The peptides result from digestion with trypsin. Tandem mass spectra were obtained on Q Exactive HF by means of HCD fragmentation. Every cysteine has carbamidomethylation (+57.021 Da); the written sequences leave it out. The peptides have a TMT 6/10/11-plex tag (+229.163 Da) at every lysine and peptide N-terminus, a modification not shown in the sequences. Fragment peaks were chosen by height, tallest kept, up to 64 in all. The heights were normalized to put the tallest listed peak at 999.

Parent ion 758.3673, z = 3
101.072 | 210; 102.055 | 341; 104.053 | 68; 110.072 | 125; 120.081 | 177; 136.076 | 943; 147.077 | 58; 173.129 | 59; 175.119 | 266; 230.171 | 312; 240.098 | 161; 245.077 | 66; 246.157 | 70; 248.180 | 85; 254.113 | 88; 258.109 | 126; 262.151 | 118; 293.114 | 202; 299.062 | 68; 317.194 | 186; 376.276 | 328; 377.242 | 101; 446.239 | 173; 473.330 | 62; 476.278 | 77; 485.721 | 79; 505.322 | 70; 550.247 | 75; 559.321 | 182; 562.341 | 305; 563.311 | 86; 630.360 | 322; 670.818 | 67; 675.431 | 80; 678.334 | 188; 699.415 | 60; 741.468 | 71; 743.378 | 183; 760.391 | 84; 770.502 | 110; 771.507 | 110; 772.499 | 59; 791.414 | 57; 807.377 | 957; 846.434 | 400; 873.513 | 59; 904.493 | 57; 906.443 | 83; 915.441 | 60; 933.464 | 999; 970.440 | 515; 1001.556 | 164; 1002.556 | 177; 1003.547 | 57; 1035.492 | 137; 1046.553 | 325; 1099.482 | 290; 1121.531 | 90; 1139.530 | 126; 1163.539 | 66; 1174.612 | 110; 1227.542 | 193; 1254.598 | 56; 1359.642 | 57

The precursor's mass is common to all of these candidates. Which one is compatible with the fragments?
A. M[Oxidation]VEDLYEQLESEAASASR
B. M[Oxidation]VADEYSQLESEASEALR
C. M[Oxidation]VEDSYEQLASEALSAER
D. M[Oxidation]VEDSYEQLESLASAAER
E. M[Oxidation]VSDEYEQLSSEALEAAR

M[Oxidation]VSDEYEQLSSEALEAAR, labeled E.

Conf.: 0.99
Annotation: [(175.119, "y(1)"), (246.157, "y(2)"), (317.194, "y(3)"), (446.239, "y(4)"), (559.321, "y(5)"), (630.360, "y(6)"), (846.434, "y(8)"), (933.464, "y(9)"), (1046.553, "y(10)"), (1174.612, "y(11)"), (476.278, "b(2)"), (563.311, "b(3)"), (678.334, "b(4)"), (807.377, "b(5)"), (970.440, "b(6)"), (1099.482, "b(7)"), (1227.542, "b(8)"), (743.378, "b(5)-CH4SO"), (906.443, "b(6)-CH4SO"), (1035.492, "b(7)-CH4SO"), (1163.539, "b(8)-CH4SO"), (240.098, "internal EQ-H2O"), (245.077, "internal DE"), (258.109, "internal EQ"), (293.114, "internal EY"), (101.072, "imm(Q)"), (102.055, "imm(E)"), (104.053, "imm(M)"), (136.076, "imm(Y)"), (230.171, "tag ion")]